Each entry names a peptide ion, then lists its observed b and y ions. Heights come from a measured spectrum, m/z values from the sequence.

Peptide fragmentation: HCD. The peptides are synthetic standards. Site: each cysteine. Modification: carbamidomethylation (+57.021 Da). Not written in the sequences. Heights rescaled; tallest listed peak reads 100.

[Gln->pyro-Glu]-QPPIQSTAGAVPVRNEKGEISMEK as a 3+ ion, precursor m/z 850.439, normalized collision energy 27
147.113	28	y1
209.092	46	b2
276.155	7	y2
306.145	37	b3
407.196	6	y3
419.229	35	b4
494.228	15	y4
547.287	40	b5
607.312	11	y5
634.320	13	b6
750.402	9	b15^2
758.893	43	y13^2
793.376	11	y7
808.427	18	y14^2
843.946	12	y15^2
863.426	6	b9
872.457	38	y16^2
907.975	35	y17^2
958.499	38	y18^2
1002.015	100	y19^2
1066.044	36	y20^2
1171.113	13	y22^2
1516.779	5	y13

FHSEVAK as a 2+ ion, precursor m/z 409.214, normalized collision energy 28
147.113	53	y1
218.150	19	y2
285.135	62	b2
317.218	10	y3
335.680	100	y6^2
372.167	5	b3
501.209	8	b4
533.293	74	y5
600.278	11	b5
670.352	16	y6
671.315	11	b6

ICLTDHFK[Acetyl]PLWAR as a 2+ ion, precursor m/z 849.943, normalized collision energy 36
175.119	37	y1
246.156	16	y2
274.122	60	b2
432.235	9	y3
548.806	24	y8^2
642.372	100	y5
713.385	6	y11^2
740.340	11	b6
793.401	8	y12^2
812.478	68	y6
887.408	9	b7
959.546	85	y7
1057.514	7	b8
1096.605	68	y8
1211.632	27	y9
1312.680	35	y10
1425.764	23	y11

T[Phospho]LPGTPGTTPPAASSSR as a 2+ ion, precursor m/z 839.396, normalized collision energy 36
175.119	5	y1
349.183	2	y3
386.701	12	y8^2
436.215	4	y4
507.252	2	y5
564.786	13	y12^2
615.310	3	y13^2
675.342	13	y7
692.347	6	y15^2
772.395	76	y8
873.442	16	y9
974.490	12	y10
1031.512	16	y11
1128.564	100	y12
1229.612	7	y13
1286.634	24	y14
1383.686	12	y15

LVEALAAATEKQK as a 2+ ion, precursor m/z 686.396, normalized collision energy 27
213.160	45	b2
342.202	27	b3
403.266	9	y3
413.239	45	b4
515.798	9	y10^2
526.324	18	b5
580.320	73	y11^2
597.361	18	b6
629.854	18	y12^2
633.357	18	y5
668.398	18	b7
704.394	45	y6
775.431	64	y7
846.468	100	y8
959.552	36	y9
1030.589	27	y10
1159.632	36	y11

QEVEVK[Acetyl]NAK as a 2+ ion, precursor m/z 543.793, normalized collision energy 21
147.113	78	y1
218.150	7	y2
258.108	32	b2
301.187	4	y5^2
332.193	24	y3
357.177	10	b3
365.708	10	y6^2
415.243	52	y7^2
486.219	7	b4
502.298	100	y4
585.288	4	b5
601.367	73	y5
730.409	84	y6
829.478	71	y7
940.473	14	b8
958.520	3	y8

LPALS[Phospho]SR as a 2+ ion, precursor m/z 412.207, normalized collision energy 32
175.119	36	y1
211.144	17	b2
262.151	38	y2
282.181	10	b3
355.665	100	y6^2
429.149	6	y3
542.233	5	y4
613.271	20	y5
710.323	10	y6

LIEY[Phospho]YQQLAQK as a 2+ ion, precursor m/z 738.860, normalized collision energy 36
147.113	50	y1
227.175	93	b2
275.171	32	y2
346.208	100	y3
356.218	18	b3
459.293	84	y4
587.351	40	y5
599.248	19	b4
715.410	32	y6
878.473	56	y7
1018.428	4	b7
1121.503	45	y8
1250.545	41	y9

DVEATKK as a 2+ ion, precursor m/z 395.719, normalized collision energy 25
147.113	14	y1
215.103	26	b2
275.208	4	y2
288.671	3	y5^2
338.205	36	y6^2
344.145	9	b3
376.255	10	y3
415.182	3	b4
447.293	41	y4
516.230	2	b5
576.335	100	y5
675.404	1	y6

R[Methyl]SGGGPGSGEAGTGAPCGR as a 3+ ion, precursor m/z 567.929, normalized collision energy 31
175.119	3	y1
232.140	3	y2
245.116	23	y4^2
263.640	3	b6^2
280.634	2	y5^2
292.151	9	b7^2
335.667	9	b8^2
359.669	2	y7^2
364.178	7	b9^2
372.199	5	b4
392.171	4	y3
428.699	25	b10^2
429.220	31	b5
464.218	12	b11^2
489.224	100	y4
492.728	8	b12^2
543.252	6	b13^2
560.261	20	y5
583.295	32	b7
617.282	75	y6
670.327	40	b8
718.330	22	y7
727.348	42	b9
775.352	69	y8
846.389	25	y9
856.391	56	b10
927.428	20	b11
975.431	3	y10
984.449	11	b12
1032.453	1	y11
1213.556	3	b15

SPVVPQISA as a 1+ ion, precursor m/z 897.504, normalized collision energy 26
284.160	20	b3
383.229	18	b4
418.230	2	y4
480.282	1	b5
515.282	100	y5
608.340	5	b6
614.351	8	y6
721.424	12	b7
808.456	2	b8

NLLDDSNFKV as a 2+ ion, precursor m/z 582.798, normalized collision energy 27
118.086	1	y1
228.134	38	b2
246.181	6	y2
341.218	17	b3
393.250	2	y3
456.245	2	b4
469.235	2	y8^2
507.293	2	y4
525.777	2	y9^2
594.325	6	y5
709.352	10	y6
824.378	56	y7
919.416	5	b8
937.463	100	y8
1050.547	2	y9

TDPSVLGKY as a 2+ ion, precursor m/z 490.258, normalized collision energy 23
182.081	3	y1
217.082	26	b2
367.198	4	y3
382.221	100	y7^2
439.735	2	y8^2
480.282	5	y4
500.235	1	b5
579.350	2	y5
613.319	3	b6
666.382	3	y6
763.435	46	y7
798.436	1	b8
878.462	1	y8

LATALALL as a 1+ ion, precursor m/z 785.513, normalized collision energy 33
185.128	49	b2
245.186	17	y2
286.176	66	b3
357.213	100	b4
470.297	47	b5
541.334	48	b6
654.419	6	b7